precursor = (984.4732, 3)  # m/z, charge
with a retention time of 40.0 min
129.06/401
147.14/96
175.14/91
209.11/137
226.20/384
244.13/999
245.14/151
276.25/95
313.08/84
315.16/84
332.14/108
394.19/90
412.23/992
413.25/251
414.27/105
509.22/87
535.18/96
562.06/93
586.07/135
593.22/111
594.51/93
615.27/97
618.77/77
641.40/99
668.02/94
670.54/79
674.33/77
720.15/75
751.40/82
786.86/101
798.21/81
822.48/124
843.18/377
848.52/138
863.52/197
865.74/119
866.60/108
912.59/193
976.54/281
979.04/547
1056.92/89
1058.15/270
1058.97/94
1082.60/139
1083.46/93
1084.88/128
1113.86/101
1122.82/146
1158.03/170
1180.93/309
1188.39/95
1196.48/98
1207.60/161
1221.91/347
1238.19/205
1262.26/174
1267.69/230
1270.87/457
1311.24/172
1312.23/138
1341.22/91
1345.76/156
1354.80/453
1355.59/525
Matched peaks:
* 147.14 = y1 +K
* 315.16 = y3 +AP
* 412.23 = y4 +P
* 843.18 = y17 2+
* 1058.15 = y21 2+
* 1122.82 = y22 2+ +E
* 1311.24 = y25 2+ +FDD
* 593.22 = b5
* 720.15 = b13 2+
* 798.21 = b14 2+ +R
* 1270.87 = b24 2+
* 129.06 = y1-H2O
* 670.54 = y14-H2O 2+
* 313.08 = b3-H2O
* 226.20 = y2-H2O or b2-H2O
* 244.13 = y2 or b2
* 394.19 = y4-H2O or y7 2+
* 1345.76 = b26-H2O 2+ or y26-H2O 2+
* 1354.80 = y26 2+ or b26 2+
* 413.25 = y4 13C
Suggested sequence: DKSFDDEESVDGNRPSSAASAFKVPAPK
Certainty: 90%
Mods: none | Chemical formula: C126H195N35O47 | Monoisotopic mass: 2950.3945 Da | Mass error: +1.1 ppm | Explained intensity: 46% | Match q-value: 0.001 | Protein match: CLIP-associating protein 2 (CLASP2, O75122) | Species: Homo sapiens | Residues whose order the peaks leave open: D1-S3, F4-D5, E8-D11, G12-N13, P15-V24, A26-P27

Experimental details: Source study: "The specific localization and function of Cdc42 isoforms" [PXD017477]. The biological material was derived from Homo sapiens. Protease used: trypsin. Fragment spectra were generated by HCD and measured on Orbitrap Fusion. Fragment tolerance: 0.5 m/z.